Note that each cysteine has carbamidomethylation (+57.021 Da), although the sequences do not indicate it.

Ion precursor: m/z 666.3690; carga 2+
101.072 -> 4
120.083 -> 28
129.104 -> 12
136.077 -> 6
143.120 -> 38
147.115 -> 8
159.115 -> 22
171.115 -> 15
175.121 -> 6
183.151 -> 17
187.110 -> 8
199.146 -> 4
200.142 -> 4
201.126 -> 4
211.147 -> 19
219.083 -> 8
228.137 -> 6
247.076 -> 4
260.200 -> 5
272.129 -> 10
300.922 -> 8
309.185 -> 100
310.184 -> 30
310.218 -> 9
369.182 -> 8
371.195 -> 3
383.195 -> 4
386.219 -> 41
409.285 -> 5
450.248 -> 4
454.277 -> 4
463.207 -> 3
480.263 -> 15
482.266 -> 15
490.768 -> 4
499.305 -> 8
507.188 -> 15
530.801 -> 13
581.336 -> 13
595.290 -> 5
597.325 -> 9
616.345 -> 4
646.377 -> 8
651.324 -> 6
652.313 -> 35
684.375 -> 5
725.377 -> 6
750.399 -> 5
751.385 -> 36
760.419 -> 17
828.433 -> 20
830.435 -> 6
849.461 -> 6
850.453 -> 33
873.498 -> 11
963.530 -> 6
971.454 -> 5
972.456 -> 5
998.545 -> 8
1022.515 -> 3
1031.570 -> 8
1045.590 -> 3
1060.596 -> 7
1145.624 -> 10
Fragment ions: 175.121 -> y1 +R, 386.219 -> y3 +PN, 499.305 -> y4 +I, 646.377 -> y5 +F, 760.419 -> y6 +N, 873.498 -> y7 +L, 1031.570 -> y9 +GT, 1145.624 -> y10 +N, 187.110 -> b2 +SV, 159.115 -> a2, 120.083 -> immonium F
Leading candidate: SVNGTLNFIPNR (confident, 99%)
Modifications: none
Theoretical neutral mass: 1330.6993 Da
Mass error: +18.1 ppm
Explained intensity: 21%
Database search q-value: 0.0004
Source protein: Mechanosensitive ion channel family protein (RAK27_06815, A0AAW9K0I7)
Taxon: Carnobacterium maltaromaticum
Residues the ladder does not order: S1-V2, G4-T5, P10-N11

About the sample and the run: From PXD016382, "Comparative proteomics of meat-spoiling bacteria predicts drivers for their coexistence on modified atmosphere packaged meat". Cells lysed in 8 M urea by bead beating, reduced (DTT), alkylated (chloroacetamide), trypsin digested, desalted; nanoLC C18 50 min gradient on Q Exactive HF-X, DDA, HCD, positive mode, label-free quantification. Sample conditions: material: bacterial cells; medium: meat simulation medium; time: exponential growth phase. Proteins were subjected to digestion with trypsin. Instrument: Q Exactive HF-X (fragmentation by HCD).